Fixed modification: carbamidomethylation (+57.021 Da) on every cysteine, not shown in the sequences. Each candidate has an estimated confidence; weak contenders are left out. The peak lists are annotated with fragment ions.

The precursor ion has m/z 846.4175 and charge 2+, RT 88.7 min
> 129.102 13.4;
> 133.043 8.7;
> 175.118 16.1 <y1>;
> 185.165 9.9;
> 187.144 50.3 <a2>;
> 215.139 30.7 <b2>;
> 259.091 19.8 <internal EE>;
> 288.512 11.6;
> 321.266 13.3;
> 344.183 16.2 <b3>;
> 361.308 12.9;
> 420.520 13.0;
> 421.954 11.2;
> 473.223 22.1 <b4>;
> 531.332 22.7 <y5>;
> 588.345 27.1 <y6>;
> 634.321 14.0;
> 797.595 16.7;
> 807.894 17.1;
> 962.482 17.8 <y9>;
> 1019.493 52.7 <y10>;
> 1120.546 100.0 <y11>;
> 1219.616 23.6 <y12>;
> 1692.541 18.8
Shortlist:
1. TLEEVTGDQMGVSGLR - 99%
Modifications: none | Calculated mass: 1690.8196 Da | Precursor error: +0.5 ppm

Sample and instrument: Proteolysis: trypsin. Tandem mass spectra were obtained on Q Exactive by means of HCD fragmentation.